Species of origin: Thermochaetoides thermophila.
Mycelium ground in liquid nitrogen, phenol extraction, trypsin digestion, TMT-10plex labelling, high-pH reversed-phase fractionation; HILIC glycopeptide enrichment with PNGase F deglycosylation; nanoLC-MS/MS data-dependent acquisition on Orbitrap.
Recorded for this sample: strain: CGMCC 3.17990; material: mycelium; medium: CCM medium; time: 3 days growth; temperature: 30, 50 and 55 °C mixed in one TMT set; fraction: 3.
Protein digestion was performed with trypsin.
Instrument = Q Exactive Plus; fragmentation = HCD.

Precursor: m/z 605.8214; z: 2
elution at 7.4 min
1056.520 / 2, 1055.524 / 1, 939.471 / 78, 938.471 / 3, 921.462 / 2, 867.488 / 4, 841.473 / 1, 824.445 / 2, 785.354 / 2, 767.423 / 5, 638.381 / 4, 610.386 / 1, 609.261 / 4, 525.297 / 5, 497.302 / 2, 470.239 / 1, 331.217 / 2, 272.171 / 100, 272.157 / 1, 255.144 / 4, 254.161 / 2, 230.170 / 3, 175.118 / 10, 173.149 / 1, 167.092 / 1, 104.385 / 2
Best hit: (+229.16)-TH(+57.02)LEGDPR [90%]
Mods: a TMT 6/10/11-plex tag on the N-terminus and carbamidomethylation on H2; Chemical formula: C48[13C]4H84N15[15N]O17; Monoisotopic mass: 1209.6305 Da; Share of listed intensity explained: 90%; Bonds covered: 7 of 7; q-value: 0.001; From protein: Tyrosinase copper-binding domain-containing protein (CTHT_0018720, G0S2W4); Protein positions: 268-275; Taxon: Chaetomium thermophilum; Observed mass: 1209.628 Da
Ions assigned:
272.17 → y2
939.47 → b6
175.12 → y1
767.42 → b4
525.30 → b2
255.14 → y2-NH3
638.38 → b3
230.17 → cleaved tag
824.45 → b5
254.16 → y2-H2O
331.22 → b1
921.46 → b6-H2O
497.30 → a2
610.39 → a3
470.24 → b6(2+)